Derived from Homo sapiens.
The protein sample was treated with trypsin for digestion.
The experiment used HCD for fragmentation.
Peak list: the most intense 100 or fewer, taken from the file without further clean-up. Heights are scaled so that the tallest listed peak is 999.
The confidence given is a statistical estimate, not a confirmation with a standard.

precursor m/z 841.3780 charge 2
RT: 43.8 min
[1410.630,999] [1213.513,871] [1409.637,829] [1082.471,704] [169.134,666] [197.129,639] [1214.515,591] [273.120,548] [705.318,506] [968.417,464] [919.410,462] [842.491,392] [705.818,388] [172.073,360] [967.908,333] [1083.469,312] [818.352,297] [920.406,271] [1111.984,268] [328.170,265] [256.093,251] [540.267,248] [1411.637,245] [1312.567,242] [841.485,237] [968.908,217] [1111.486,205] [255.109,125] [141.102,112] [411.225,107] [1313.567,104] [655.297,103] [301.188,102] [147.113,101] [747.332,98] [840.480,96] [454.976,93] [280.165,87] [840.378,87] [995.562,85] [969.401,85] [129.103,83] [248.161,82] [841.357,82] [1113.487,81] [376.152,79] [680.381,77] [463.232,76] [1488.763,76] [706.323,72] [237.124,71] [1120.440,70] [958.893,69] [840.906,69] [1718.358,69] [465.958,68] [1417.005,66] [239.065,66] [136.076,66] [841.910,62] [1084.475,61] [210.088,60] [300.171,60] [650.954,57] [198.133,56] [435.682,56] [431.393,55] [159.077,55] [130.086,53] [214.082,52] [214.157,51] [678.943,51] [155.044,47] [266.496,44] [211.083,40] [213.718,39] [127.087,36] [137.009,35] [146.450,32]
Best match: NGTPVMYTYDEYTK
Reliability: near certain, 99%
PTMs: none
Precursor mass error: +4.3 ppm
Explained intensity: 70%
Bond coverage: 12 of 13
Source protein: Collagen alpha-1(X) chain (COL10A1, Q03692)
Position in protein: 617-630
Fragment matches:
- 129.103: y1-H2O
- 130.086: y1-NH3
- 136.076: immonium Y
- 147.113: y1
- 155.044: b2-NH3
- 159.077: internal GT
- 169.134: internal PV-CO
- 172.073: b2
- 197.129: internal PV
- 198.133: internal PV M+1
- 248.161: y2
- 255.109: b3-H2O
- 256.093: b3-NH3
- 273.120: b3
- 328.170: internal PVM
- 411.225: y3
- 540.267: y4
- 655.297: y5
- 705.318: y11 2+
- 705.818: y11 2+ M+1
- 706.323: y11 2+ M+2
- 747.332: y12-NH3 2+
- 818.352: y6
- 919.410: y7
- 920.406: y7 M+1
- 1082.471: y8
- 1083.469: y8 M+1
- 1084.475: y8 M+2
- 1213.513: y9
- 1214.515: y9 M+1
- 1312.567: y10
- 1313.567: y10 M+1
- 1409.637: y11
- 1410.630: y11 M+1
- 1411.637: y11 M+2